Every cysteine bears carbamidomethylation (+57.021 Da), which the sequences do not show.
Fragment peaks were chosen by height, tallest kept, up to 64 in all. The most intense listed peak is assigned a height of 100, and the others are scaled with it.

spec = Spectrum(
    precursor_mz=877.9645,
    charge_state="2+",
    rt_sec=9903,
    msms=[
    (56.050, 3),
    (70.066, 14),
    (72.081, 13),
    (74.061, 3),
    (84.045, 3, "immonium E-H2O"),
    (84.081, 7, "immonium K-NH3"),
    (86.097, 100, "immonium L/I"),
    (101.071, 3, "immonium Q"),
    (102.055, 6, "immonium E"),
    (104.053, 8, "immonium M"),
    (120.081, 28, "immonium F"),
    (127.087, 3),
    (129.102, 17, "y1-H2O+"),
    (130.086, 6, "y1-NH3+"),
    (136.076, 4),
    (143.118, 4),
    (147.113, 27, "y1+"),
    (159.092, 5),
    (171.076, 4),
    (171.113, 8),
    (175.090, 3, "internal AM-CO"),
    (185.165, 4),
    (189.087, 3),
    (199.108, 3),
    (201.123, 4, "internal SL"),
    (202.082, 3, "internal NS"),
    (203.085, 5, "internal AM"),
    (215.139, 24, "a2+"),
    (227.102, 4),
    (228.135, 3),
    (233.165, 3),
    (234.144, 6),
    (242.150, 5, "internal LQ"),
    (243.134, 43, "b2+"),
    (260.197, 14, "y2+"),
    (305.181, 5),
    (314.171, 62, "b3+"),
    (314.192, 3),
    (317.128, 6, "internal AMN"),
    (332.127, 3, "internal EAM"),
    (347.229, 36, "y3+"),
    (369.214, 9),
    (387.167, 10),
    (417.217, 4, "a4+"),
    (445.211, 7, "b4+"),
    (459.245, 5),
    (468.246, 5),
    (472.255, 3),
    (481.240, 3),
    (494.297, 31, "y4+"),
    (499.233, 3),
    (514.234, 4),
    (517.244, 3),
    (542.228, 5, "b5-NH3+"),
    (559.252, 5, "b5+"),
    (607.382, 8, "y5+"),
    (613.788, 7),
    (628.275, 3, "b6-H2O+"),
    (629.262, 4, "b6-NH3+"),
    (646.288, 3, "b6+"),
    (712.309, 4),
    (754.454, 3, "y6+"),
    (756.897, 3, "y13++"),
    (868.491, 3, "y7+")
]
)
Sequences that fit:
1) IEAMNSLQNFIFSLK (very high, 99%)
Mods: none
Calculated mass: 1753.9073 Da
Matched intensity: 77%
Bond coverage: 12 of 14
Source protein: Heat shock 70 kDa protein C (CNAG_06443, J9VW24)
Residues whose order the peaks leave open: I1-E2, L7-Q8

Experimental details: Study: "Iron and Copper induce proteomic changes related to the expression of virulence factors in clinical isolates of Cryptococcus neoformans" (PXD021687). Organism(s): Cryptococcus neoformans VNI. Proteolytic enzyme: trypsin. Instrument: Q Exactive HF.